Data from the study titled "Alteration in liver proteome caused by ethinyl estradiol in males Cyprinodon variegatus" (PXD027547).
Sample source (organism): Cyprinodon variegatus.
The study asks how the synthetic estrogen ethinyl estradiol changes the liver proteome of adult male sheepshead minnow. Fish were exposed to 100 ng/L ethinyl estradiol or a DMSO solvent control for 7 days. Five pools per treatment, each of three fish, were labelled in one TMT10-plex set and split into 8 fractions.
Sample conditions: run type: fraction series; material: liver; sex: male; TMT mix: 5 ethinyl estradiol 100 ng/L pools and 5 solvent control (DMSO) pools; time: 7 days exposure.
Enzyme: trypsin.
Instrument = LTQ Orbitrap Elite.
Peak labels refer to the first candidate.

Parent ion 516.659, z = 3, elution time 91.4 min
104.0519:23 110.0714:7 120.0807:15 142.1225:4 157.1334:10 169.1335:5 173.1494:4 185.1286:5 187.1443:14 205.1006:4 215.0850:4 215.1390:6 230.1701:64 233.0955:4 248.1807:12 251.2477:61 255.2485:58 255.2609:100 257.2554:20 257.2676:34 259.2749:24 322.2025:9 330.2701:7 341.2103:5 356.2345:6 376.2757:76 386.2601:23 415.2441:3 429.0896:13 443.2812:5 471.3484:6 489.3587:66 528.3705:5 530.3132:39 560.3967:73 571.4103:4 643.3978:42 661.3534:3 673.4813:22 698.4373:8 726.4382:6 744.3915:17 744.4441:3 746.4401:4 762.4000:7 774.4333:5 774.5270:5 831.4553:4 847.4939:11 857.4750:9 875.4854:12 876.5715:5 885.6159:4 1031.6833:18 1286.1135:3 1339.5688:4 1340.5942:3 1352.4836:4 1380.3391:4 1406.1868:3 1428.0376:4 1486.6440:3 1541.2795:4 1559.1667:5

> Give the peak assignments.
{"104.0519": "immonium M", "230.1701": "intact tag", "322.2025": "b_4++", "376.2757": "y_1", "471.3484": "b_2", "489.3587": "y_2", "528.3705": "b_3", "530.3132": "K(tmt)GD internal", "560.3967": "y_3", "643.3978": "b_4", "661.3534": "K(tmt)GDM internal", "673.4813": "y_4", "746.4401": "a_5", "774.4333": "b_5", "774.5270": "y_5", "847.4939": "a_6", "857.4750": "b_6-H2O", "875.4854": "b_6"}

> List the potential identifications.
1) IK(tmt)GDMTLAIK(tmt) 99%

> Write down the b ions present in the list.
b2, b3, b4, b5 and b6.